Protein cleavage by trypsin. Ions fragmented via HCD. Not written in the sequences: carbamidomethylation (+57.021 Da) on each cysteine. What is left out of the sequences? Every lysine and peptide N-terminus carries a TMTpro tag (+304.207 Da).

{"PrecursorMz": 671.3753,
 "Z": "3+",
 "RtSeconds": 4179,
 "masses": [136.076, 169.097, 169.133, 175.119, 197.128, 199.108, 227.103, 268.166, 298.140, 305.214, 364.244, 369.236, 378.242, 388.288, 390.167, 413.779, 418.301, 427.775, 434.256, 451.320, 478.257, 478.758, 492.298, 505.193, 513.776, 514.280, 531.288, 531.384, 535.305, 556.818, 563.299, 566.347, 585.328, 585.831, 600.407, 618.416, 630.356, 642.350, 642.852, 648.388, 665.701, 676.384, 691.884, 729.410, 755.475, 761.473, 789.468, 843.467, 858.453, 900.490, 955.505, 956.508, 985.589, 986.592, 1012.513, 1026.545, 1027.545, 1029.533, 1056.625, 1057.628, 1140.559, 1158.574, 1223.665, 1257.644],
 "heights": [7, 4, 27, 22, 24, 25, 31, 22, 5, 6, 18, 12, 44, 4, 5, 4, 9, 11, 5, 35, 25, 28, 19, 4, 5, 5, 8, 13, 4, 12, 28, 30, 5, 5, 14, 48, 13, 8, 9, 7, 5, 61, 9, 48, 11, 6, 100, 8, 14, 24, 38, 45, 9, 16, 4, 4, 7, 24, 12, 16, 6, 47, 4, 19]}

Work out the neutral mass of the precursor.
2011.104 Da, calculated as (m/z − 1.00728) × 3.

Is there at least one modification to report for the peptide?
No modifications to list.

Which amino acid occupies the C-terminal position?
Residue: arginine (R).

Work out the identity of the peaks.
175.119 -> y1, 531.288 -> y4, 630.356 -> y5, 843.467 -> y7, 900.490 -> y8, 1029.533 -> y9, 1158.574 -> y10, 1257.644 -> y11, 418.301 -> b1, 531.384 -> b2, 618.416 -> b3, 755.475 -> b4, 378.242 -> b4^2+, 427.775 -> b5^2+, 492.298 -> b6^2+, 556.818 -> b7^2+, 585.328 -> b8^2+, 642.350 -> b9^2+, 691.884 -> b10^2+, 1012.513 -> y9-NH3, 1140.559 -> y10-H2O, 600.407 -> b3-H2O, 369.236 -> b4-H2O^2+, 665.701 -> prec-NH3^3+, 305.214 -> intact tag, 585.831 -> b8^2+ isotope, 642.852 -> b9^2+ isotope

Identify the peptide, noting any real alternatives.
* ILSHVEEGNVVQLDR [99%]